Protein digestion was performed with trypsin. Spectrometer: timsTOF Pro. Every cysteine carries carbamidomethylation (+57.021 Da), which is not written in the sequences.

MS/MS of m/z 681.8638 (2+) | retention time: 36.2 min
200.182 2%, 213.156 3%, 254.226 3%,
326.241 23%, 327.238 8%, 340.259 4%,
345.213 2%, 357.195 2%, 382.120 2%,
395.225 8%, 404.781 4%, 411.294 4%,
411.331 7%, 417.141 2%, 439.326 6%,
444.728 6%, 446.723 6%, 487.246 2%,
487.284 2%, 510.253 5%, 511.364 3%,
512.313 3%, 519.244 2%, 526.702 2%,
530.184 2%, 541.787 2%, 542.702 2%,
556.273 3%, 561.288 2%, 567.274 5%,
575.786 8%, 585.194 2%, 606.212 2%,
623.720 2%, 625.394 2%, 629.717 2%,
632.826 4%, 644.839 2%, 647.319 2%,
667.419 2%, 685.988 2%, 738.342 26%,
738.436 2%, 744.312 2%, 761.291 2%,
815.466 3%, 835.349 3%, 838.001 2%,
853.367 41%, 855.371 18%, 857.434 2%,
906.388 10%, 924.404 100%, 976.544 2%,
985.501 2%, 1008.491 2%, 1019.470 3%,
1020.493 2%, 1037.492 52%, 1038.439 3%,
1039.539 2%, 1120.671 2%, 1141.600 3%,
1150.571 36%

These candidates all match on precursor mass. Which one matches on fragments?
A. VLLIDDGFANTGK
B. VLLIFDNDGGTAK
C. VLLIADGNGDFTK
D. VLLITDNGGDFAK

Choice C (VLLIADGNGDFTK).

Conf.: secure
Assigned peaks: b2 213.16, b3 326.24, LLI internal 340.26, y3 395.23, LLIA internal 411.29, a4 411.33, b4 439.33, y4 510.25, y10++ 519.24, y5 567.27, y11++ 575.79, b6 625.39, y7 738.34, y8-H2O 835.35, y8 853.37, y9-H2O 906.39, y9 924.40, y10-H2O 1019.47, y10 1037.49, y11 1150.57